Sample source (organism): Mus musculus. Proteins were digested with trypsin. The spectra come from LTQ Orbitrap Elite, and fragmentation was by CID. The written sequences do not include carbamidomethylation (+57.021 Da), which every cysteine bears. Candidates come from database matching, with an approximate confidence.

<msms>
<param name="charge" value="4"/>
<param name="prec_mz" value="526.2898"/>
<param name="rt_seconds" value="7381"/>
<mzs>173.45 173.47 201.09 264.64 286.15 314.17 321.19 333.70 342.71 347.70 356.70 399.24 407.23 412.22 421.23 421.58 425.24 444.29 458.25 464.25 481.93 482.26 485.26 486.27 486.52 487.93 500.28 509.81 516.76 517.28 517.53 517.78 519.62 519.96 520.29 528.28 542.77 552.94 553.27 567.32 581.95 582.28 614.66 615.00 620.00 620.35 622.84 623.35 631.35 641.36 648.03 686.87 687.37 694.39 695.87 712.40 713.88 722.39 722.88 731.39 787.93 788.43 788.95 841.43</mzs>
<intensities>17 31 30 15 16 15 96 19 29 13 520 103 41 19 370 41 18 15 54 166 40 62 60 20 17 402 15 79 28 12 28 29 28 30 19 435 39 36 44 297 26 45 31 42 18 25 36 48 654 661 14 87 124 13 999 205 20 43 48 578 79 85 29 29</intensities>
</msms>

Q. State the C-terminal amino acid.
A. Lysine, symbol K.

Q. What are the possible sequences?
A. REIEIAEQDMSALISLRK
Confidence: 99%

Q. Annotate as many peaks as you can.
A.
m/z 444.29: y8++
m/z 509.81: y9++
m/z 567.32: y10++
m/z 631.35: y11++
m/z 695.87: y12++
m/z 464.25: y12+++
m/z 731.39: y13++
m/z 487.93: y13+++
m/z 787.93: y14++
m/z 286.15: b2
m/z 399.24: b3
m/z 528.28: b4
m/z 264.64: b4++
m/z 641.36: b5
m/z 321.19: b5++
m/z 712.40: b6
m/z 356.70: b6++
m/z 421.23: b7++
m/z 485.26: b8++
m/z 542.77: b9++
m/z 622.84: y11-NH3++
m/z 686.87: y12-H2O++
m/z 722.39: y13-H2O++
m/z 722.88: y13-NH3++
m/z 623.35: b5-H2O
m/z 694.39: b6-H2O
m/z 347.70: b6-H2O++
m/z 412.22: b7-H2O++
m/z 500.28: a4
m/z 201.09: int. AE
m/z 314.17: int. EIA
m/z 687.37: y12-H2O++ iso1
m/z 788.43: y14++ iso1

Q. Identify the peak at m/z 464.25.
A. m/z 464.25 = y12+++; the last 12 residues (EQDMSALISLRK), charge 3+.

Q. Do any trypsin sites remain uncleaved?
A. 2, C-terminal to R1 and R17.

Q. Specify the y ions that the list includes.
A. y8, y9, y10, y11, y12, y13 and y14.

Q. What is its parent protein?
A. S-adenosylhomocysteine hydrolase-like protein 1 (Ahcyl1, Q80SW1), residues 118 to 135.